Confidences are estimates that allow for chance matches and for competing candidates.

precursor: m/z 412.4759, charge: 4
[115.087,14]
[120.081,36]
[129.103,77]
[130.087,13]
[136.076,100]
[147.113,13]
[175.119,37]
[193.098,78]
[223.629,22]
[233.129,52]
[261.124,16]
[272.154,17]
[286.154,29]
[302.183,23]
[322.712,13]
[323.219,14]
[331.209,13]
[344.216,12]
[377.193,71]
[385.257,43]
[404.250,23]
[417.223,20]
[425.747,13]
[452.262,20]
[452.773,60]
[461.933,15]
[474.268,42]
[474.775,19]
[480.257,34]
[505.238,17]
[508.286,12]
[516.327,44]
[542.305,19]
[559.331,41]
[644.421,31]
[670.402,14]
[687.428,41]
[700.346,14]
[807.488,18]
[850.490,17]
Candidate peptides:
#1 GYRPPEPYKGK(carb)GVR [leaning]
#2 GYRPPEPYK(carb)GKGVR [doubtful]
The fragments leave the site open.
Fragment assignments for the leading candidate: 175.12 y1 | 331.21 y3 | 559.33 y5 | 687.43 y6 | 344.22 y6²⁺ | 850.49 y7 | 425.75 y7²⁺ | 377.19 b3 | 286.15 b5²⁺ | 700.35 b6 | 542.31 y5-NH3 | 670.40 y6-NH3 | 193.10 a2 | 233.13 internal PY-CO | 261.12 internal PY | 417.22 internal YRP | 480.26 internal RPPE | 136.08 immonium Y

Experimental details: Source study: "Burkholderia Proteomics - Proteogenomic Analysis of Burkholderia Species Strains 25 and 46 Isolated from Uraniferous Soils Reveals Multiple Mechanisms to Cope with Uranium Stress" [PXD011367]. The sample was taken from Burkholderia sp. H5.7(2011). Sample conditions: strain: SRS-46; genome: SAMN08567954; material: cells; treatment: untreated (no uranium); dose: 0 µM uranium; time: 1 day; medium: 4 M medium with 0.04% yeast extract. Protease for the digest: trypsin. Measurements were performed with Q Exactive as the instrument.